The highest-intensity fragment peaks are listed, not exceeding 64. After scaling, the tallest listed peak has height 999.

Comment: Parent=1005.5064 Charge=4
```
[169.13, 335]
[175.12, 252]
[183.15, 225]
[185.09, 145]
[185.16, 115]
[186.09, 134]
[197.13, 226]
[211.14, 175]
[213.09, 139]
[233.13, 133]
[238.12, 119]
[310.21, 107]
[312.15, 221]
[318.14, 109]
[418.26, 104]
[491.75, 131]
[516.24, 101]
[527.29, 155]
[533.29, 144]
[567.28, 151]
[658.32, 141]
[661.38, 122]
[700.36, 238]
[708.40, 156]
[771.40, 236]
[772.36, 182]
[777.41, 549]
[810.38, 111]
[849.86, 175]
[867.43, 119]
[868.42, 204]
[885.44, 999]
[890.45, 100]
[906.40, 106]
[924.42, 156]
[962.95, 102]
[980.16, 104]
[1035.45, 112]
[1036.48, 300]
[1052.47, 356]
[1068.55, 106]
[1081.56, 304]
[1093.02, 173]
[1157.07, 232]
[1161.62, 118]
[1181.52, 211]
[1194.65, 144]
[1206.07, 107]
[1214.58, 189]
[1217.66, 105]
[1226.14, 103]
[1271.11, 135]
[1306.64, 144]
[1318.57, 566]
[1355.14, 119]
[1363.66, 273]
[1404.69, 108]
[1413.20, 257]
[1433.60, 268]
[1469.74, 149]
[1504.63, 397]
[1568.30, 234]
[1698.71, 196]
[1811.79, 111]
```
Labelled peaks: y1 +R 175.12 | y7 810.38 | y8 +N 924.42 | y9 +Q 1052.47 | y10 +E 1181.52 | y11 +H 1318.57 | y12 +D 1433.60 | y13 +A 1504.63 | y14 +H(+57.02) 1698.71 | y14^2 849.86 | y15 +L 1811.79 | y15^2 906.40 | y16^2 +I 962.95 | y17^2 +F 1036.48 | y18^2 +L 1093.02 | y19^2 +K 1157.07 | y20^2 +D 1214.58 | y21^2 +L 1271.11 | y22^2 +A 1306.64 | y23^2 +N 1363.66 | y24^2 +V 1413.20 | y25^2 +I 1469.74 | y25^3 980.16 | b2 +LP 211.14 | b7 700.36 | b8 +A 771.40 | b9 +N 885.44 | b11 +PV 1081.56 | b12 +I 1194.65 | y9-NH3 1035.45 | y20-NH3^2 1206.07 | y23-NH3^2 1355.14 | y24-NH3^2 1404.69 | b9-H2O 867.43 | b9-NH3 868.42 | a2 183.15 | int PV-CO 169.13 | int AN 186.09 | int PV 197.13 | int PVI 310.21 | int GPY 318.14 | int PTGPY 516.24
Peptide matches:
#1 LPTGPYAANPVIVNALDKLFILH(+57.02)ADHEQNC(+57.02)STSTVR [90%]
Mods: carbamidomethylation on H23 and carbamidomethylation on C30 | Chemical formula: C177H280N50O55S | Calculated monoisotopic mass: 4018.0371 Da | Error: -10.1 ppm | Matched intensity: 72% | Protein match: Citrate synthase (Fjoh_0367, A5FN11) | Position in protein: 204-239 | Protein's organism: Flavobacterium johnsoniae | Precursor neutral mass: 4017.996 Da

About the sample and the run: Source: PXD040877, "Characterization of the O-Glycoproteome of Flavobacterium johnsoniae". The sample is from Flavobacterium johnsoniae UW101. The sample: strain: UW101; material: soluble fraction; extract: SDS-PAGE gel bands, trypsin digest. Proteins were cut into peptides with trypsin. Source instrument: Orbitrap Fusion Lumos.